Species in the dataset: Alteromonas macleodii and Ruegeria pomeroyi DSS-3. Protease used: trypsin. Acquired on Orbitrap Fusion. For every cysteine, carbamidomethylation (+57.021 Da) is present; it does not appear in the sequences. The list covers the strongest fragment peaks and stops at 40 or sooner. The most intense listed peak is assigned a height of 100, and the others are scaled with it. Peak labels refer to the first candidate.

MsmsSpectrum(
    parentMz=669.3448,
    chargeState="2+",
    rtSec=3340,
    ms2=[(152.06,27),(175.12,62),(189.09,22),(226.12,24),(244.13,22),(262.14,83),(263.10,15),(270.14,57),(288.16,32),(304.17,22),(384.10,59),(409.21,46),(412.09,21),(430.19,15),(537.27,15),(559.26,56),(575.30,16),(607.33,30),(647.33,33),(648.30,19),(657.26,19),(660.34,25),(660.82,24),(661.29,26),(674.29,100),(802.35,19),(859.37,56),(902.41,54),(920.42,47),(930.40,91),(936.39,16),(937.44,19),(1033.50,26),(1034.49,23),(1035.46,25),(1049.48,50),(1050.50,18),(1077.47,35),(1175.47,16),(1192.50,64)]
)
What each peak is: y1 175.12 | y4 607.33 | y7 937.44 | y9²⁺ 575.30 | b2 189.09 | b3 288.16 | y7-NH3 920.42 | y8-NH3 1033.50 | b3-H2O 270.14 | parent-H2O²⁺ 660.34 | parent-NH3²⁺ 660.82
Top hit: TSVISQDFRER (prob. 0.99)
Molecular formula: C56H92N18O20
Precursor error: +1.1 ppm
Cleavages seen: 5 of 10
Protein match: Dihydroxy-acid dehydratase, putative (SPO2410, Q5LQS8)
Position in protein: 399-409
Precursor neutral mass: 1336.675 Da
Residues the ladder does not order: T1-S2, S5-D7, F8-E10
Another precursor seems to contribute: RTWDDQGAFDK, charge 2, m/z 669.81; its peaks: y2 262.14 | y3 409.21 | y5 537.27 | b4 559.26 | b5 674.29 | b6 802.35 | b7 859.37 | b8 930.40 | b9 1077.47 | b10 1192.50